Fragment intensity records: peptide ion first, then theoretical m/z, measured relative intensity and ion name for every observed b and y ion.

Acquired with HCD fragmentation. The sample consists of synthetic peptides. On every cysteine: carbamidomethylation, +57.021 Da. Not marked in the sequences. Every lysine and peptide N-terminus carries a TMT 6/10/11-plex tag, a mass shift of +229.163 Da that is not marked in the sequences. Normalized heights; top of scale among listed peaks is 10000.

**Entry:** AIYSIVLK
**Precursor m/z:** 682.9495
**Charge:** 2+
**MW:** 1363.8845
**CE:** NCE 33
M/Z        Abund      assignment
--------------------------------
301.207    10000      b(1)
376.276    7402       y(1)
414.291    9199       b(2)
489.360    5098       y(2)
577.355    3101       b(3)
588.428    3899       y(3)
664.387    2500       b(4)
701.512    1300       y(4)
777.471    2000       b(5)
788.544    2100       y(5)
876.539    2100       b(6)
951.608    2700       y(6)
989.623    1100       b(7)
1064.692   1400       y(7)

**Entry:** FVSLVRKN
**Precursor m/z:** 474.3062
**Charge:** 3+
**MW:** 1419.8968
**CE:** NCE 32
M/Z        Abund      assignment
--------------------------------
373.248    1111       y(4)(2+)
377.239    3333       b(1)
473.306    3333       y(6)(2+)
476.307    4443       b(2)
522.840    7222       y(7)(2+)
563.339    8335       b(3)
646.420    2222       y(3)
676.423    10000      b(4)
745.488    1111       y(4)
775.492    2222       b(5)
945.604    2778       y(6)
1044.673   1666       y(7)

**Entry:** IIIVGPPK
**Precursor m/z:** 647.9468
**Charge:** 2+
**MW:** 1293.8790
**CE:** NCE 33
M/Z        Abund      assignment
--------------------------------
343.254    5498       b(1)
376.276    1300       y(1)
456.338    5801       b(2)
473.328    1000       y(2)
569.422    6401       b(3)
570.381    5000       y(3)
627.403    10000      y(4)
668.491    5200       b(4)
725.512    3601       b(5)
726.471    4700       y(5)
839.555    2800       y(6)
952.639    2700       y(7)

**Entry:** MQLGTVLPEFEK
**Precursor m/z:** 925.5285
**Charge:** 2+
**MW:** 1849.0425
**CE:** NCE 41
M/Z        Abund      assignment
--------------------------------
361.211    7700       b(1)
376.276    5601       y(1)
489.269    10000      b(2)
505.318    2200       y(2)
602.353    2900       b(3)
652.387    3301       y(3)
659.375    3701       b(4)
760.422    7500       b(5)
781.429    700        y(4)
859.491    4399       b(6)
878.482    8101       y(5)
972.575    2200       b(7)
991.566    1700       y(6)
1090.635   400        y(7)
1191.682   200        y(8)
1198.670   200        b(9)
1248.704   500        y(9)
1361.788   200        y(10)

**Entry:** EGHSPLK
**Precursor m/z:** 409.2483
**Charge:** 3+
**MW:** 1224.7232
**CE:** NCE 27
M/Z        Abund      assignment
--------------------------------
245.184    100        y(2)(2+)
277.150    7900       b(3)(2+)
293.710    10000      y(3)(2+)
320.666    6001       b(4)(2+)
337.226    1899       y(4)(2+)
359.213    400        b(1)
369.193    700        b(5)(2+)
376.276    5601       y(1)
416.234    1400       b(2)
425.735    500        b(6)(2+)
434.266    100        y(6)(2+)
489.360    4099       y(2)
553.293    3501       b(3)
586.413    7598       y(3)
640.325    3501       b(4)
673.445    800        y(4)

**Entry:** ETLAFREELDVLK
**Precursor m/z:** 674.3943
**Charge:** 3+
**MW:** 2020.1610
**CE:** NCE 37
M/Z        Abund      assignment
--------------------------------
359.213    1500       b(1)
376.276    3899       y(1)
460.260    1000       b(2)
474.279    1300       b(6)(2+)
489.360    3401       y(2)
538.801    600        b(7)(2+)
573.345    1400       b(3)
588.428    6001       y(3)
603.322    2100       b(8)(2+)
615.866    200        y(8)(2+)
644.382    3201       b(4)
659.864    600        b(9)(2+)
689.401    300        y(9)(2+)
703.455    2600       y(4)
717.377    10000      b(10)(2+)
724.919    500        y(10)(2+)
766.912    1200       b(11)(2+)
781.461    600        y(11)(2+)
791.450    1200       b(5)
816.539    1600       y(5)
823.454    1100       b(12)(2+)
831.985    1801       y(12)(2+)
945.582    600        y(6)
947.551    200        b(6)
1074.624   700        y(7)
1076.594   200        b(7)
1205.636   200        b(8)
1433.747   500        b(10)
1532.816   100        b(11)
1645.900   100        b(12)

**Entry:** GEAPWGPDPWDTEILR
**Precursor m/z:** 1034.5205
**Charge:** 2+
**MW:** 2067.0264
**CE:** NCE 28
M/Z        Abund      assignment
--------------------------------
175.119    600        y(1)
287.192    200        b(1)
288.203    100        y(2)
401.287    500        y(3)
416.234    1700       b(2)
487.271    3101       b(3)
530.330    100        y(4)
584.324    300        b(4)
631.377    2600       y(5)
746.404    200        y(6)
770.403    1200       b(5)
791.388    400        y(13)(2+)
826.907    300        y(14)(2+)
827.425    1100       b(6)
1029.536   10000      y(8)
1039.505   8501       b(8)
1241.616   400        y(10)
1298.638   700        y(11)
1322.637   100        b(10)
1437.664   1200       b(11)
1484.717   200        y(12)
1581.770   1000       y(13)
1652.807   300        y(14)
1667.754   100        b(13)

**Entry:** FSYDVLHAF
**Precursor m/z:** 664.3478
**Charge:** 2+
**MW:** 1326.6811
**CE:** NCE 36
M/Z        Abund      assignment
--------------------------------
166.086    300        y(1)
237.123    400        y(2)
374.182    2800       y(3)
377.239    600        b(1)
464.271    500        b(2)
487.266    200        y(4)
546.290    1899       b(7)(2+)
581.808    600        b(8)(2+)
586.335    100        y(5)
627.334    500        b(3)
742.361    10000      b(4)
841.429    9502       b(5)
954.513    9102       b(6)

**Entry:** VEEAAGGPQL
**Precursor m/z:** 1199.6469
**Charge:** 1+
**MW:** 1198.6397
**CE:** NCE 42
M/Z        Abund      assignment
--------------------------------
260.160    200        y(2)
329.239    5200       b(1)
357.213    400        y(3)
458.281    6802       b(2)
587.324    10000      b(3)
658.361    4900       b(4)
729.398    1899       b(5)
786.419    1300       b(6)
843.441    900        b(7)

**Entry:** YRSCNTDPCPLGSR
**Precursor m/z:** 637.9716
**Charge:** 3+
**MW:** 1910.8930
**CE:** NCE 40
M/Z        Abund      assignment
--------------------------------
175.119    1600       y(1)
262.151    200        y(2)
265.158    200        y(5)(2+)
275.171    500        b(2)(2+)
318.687    200        b(3)(2+)
319.172    700        y(3)
393.234    300        b(1)
393.700    200        y(7)(2+)
398.702    200        b(4)(2+)
432.257    500        y(4)
455.724    500        b(5)(2+)
506.248    600        b(6)(2+)
529.309    3501       y(5)
563.761    10000      b(7)(2+)
612.287    700        b(8)(2+)
636.367    300        b(3)
689.340    1000       y(6)
692.303    1100       b(9)(2+)
786.393    10000      y(7)
796.397    100        b(4)
797.371    100        b(11)(2+)
869.398    200        b(13)(2+)
901.420    300        y(8)
910.440    200        b(5)
1011.488   100        b(6)
1116.510   100        y(10)
1126.515   1000       b(7)

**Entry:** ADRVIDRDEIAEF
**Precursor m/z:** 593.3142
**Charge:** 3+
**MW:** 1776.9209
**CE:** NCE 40
M/Z        Abund      assignment
--------------------------------
166.086    10000      y(1)
286.671    5000       b(3)(2+)
301.207    1429       b(1)
336.206    476        b(4)(2+)
392.748    714        b(5)(2+)
416.234    6430       b(2)
450.261    6669       b(6)(2+)
528.312    1906       b(7)(2+)
585.825    3096       b(8)(2+)
650.346    2858       b(9)(2+)
681.854    2144       y(11)(2+)
706.888    1906       b(10)(2+)
742.407    1906       b(11)(2+)
806.928    714        b(12)(2+)
879.421    1906       y(7)
899.515    953        b(6)
1107.532   476        y(9)
1206.600   714        y(10)

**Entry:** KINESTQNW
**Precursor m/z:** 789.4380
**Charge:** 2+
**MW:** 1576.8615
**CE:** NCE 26
M/Z        Abund      assignment
--------------------------------
205.097    300        y(1)
319.140    1000       y(2)
447.199    300        y(3)
472.302    900        b(4)(2+)
515.818    600        b(5)(2+)
548.246    100        y(4)
566.342    1200       b(6)(2+)
587.428    600        b(1)
630.372    5098       b(7)(2+)
635.278    100        y(5)
687.393    10000      b(8)(2+)
700.512    400        b(2)
814.555    300        b(3)
943.598    500        b(4)
1030.630   500        b(5)
1131.677   700        b(6)
1259.736   900        b(7)
1373.779   200        b(8)

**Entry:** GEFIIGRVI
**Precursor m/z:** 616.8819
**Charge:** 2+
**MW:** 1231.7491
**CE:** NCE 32
M/Z        Abund      assignment
--------------------------------
132.102    500        y(1)
231.170    1600       y(2)
287.192    700        b(1)
387.271    200        y(3)
416.234    2300       b(2)
444.293    700        y(4)
501.800    10000      b(7)(2+)
551.335    2100       b(8)(2+)
557.377    1000       y(5)
563.303    2100       b(3)
670.461    600        y(6)
676.387    4399       b(4)
789.471    1801       b(5)
817.529    1100       y(7)
846.492    600        b(6)
946.572    300        y(8)